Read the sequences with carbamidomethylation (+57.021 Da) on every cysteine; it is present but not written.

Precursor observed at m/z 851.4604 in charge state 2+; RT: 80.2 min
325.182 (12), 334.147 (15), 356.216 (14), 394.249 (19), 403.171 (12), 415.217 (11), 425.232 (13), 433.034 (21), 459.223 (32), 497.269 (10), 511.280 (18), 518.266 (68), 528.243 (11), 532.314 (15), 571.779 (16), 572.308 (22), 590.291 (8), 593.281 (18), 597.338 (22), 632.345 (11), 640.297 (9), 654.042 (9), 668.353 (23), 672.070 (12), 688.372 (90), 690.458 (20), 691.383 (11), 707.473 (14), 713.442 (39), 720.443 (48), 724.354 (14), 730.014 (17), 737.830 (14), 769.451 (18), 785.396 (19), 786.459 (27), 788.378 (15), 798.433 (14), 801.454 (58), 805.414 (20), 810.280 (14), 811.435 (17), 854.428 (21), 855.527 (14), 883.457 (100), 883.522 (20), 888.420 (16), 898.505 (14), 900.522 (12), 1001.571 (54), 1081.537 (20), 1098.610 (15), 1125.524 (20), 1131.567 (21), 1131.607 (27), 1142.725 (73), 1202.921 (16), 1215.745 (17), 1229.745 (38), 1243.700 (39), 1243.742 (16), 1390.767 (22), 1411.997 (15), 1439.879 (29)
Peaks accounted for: 518.266 is y4, 688.372 is y6 +GL, 801.454 is y7 +I, 900.522 is y8 +V, 1001.571 is y9 +T, 1243.700 is y11 +LE, 1390.767 is y12 +F, 459.223 is b4, 572.308 is b5 +L, 883.457 is b8-H2O
Top candidate: [+26.0157]-DAVFLETVIGLSQQR (likely, 80%)
Observed mass: 1700.906 Da

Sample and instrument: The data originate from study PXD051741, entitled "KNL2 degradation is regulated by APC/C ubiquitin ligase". Sampled organism(s): Arabidopsis thaliana. The sample: extract: IgG bead affinity purification, in-gel tryptic digest. The sample was digested using trypsin. Spectrometer: maXis.